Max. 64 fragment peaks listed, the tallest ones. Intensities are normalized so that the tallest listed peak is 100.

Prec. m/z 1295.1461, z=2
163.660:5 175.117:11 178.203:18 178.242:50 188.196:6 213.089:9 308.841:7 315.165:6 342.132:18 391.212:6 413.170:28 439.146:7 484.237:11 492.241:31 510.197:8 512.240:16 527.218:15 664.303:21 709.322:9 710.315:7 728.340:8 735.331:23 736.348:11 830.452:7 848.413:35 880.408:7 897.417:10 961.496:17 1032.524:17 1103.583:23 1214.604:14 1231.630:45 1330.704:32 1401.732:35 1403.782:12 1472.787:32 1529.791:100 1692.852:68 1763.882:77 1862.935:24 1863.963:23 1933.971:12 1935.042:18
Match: SINPDEAVAYGAAVQAAILAGDTSER - confident
Chemical formula: C110H177N31O41
Monoisotopic mass: 2588.2718 Da
Error: +2.2 ppm
Explained intensity: 70%
Bond coverage: 18 of 25
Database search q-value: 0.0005
Order not fixed by the main ion series: S1-N3, P4-E6, G21-D22, T23-E25
Matched peaks: 175.117: y1; 213.089: int PD; 315.165: b3; 492.241: y4; 664.303: y6; 709.322: b7-H2O; 735.331: y7; 848.413: y8; 880.408: b9-NH3; 897.417: b9; 961.496: y9; 1032.524: y10; 1103.583: y11; 1214.604: y12-NH3; 1231.630: y12; 1330.704: y13; 1401.732: y14; 1472.787: y15; 1529.791: y16; 1692.852: y17; 1763.882: y18; 1862.935: y19; 1933.971: y20

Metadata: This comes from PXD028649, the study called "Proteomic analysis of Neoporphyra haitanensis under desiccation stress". Sample: Pyropia haitanensis. Sample conditions: material: thalli; treatment: desiccation to 5% relative water content. Proteolysis was carried out with trypsin. Instrument: Orbitrap Fusion Lumos, HCD.